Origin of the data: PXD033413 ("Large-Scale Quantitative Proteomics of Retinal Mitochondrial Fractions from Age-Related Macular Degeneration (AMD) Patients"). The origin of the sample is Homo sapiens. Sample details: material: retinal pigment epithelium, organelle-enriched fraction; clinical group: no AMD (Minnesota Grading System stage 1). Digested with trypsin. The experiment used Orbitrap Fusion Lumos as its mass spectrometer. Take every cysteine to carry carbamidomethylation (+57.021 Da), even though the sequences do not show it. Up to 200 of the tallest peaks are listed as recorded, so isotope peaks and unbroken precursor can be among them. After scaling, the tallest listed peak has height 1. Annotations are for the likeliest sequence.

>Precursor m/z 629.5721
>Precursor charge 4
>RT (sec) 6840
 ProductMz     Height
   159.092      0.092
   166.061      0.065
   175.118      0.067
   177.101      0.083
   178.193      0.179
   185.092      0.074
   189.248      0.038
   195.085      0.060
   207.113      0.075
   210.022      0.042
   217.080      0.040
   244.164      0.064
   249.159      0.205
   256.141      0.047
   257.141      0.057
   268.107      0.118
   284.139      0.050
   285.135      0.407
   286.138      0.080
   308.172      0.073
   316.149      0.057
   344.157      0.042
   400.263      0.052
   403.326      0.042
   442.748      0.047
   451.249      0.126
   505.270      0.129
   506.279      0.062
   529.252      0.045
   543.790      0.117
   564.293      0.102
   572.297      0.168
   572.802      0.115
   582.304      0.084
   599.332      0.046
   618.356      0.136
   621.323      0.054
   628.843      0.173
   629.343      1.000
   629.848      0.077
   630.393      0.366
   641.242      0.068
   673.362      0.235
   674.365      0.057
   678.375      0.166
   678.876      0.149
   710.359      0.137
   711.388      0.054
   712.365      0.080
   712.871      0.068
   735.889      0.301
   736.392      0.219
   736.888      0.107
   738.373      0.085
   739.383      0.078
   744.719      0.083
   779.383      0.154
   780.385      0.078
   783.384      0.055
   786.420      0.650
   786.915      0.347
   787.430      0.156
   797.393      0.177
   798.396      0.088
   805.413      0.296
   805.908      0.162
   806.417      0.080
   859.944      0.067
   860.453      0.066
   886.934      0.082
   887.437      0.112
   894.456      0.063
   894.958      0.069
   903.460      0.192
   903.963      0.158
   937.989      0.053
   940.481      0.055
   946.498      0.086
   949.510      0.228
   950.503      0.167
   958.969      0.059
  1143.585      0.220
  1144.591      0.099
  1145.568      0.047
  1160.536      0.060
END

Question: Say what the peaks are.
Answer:
| m/z | ion |
|---|---|
| 244.164 | y2 +PK |
| 400.263 | y3 +R |
| 673.362 | y6 +SGE |
| 949.510 | y8 +YI |
| 543.790 | y9 2+ +H |
| 1143.585 | y10 +G |
| 572.297 | y10 2+ |
| 678.375 | y12 2+ +VI |
| 735.889 | y13 2+ +D |
| 786.420 | y14 2+ +T |
| 859.944 | y15 2+ +F |
| 903.460 | y16 2+ +S |
| 285.135 | b2 +FH |
| 582.304 | b5 +PSI |
| 710.359 | b6 +Q |
| 797.393 | b7 +S |
| 1160.536 | b10 +FTD |
| 894.456 | y16-H2O 2+ |
| 958.969 | y17-NH3 2+ |
| 564.293 | b5-H2O |
| 779.383 | b7-H2O |
| 257.141 | a2 |
| 185.092 | PS internal |
| 195.085 | GH internal |
| 217.080 | TD internal |
| 308.172 | IGH internal |
| 316.149 | TDV internal |
| 286.138 | b2 isotope |
| 572.802 | y10 2+ isotope |
| 674.365 | y6 isotope |
| 678.876 | y12 2+ isotope |
| 736.392 | y13 2+ isotope |
| 736.888 | y13 2+ 2nd isotope |
| 780.385 | b7-H2O isotope |
| 786.915 | y14 2+ isotope |
| 798.396 | b7 isotope |
| 860.453 | y15 2+ isotope |
| 894.958 | y16-H2O 2+ isotope |
| 903.963 | y16 2+ isotope |
| 1144.591 | y10 isotope |

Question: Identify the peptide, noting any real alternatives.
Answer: FHPSIQSFTDVIGHYISGERPK
Assignment confidence: 0.99

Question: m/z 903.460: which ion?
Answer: Ion y16 2+ is the peak at m/z 903.460: the last 16 residues (SFTDVIGHYISGERPK), charge 2+.

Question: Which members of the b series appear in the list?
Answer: b2, b5, b6, b7 and b10.

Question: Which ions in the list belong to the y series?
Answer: y2, y3, y6, y8, y9, y10, y12, y13, y14, y15 and y16.

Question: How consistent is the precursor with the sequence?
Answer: Theoretical m/z = 629.5737, thus error = -2.5 ppm.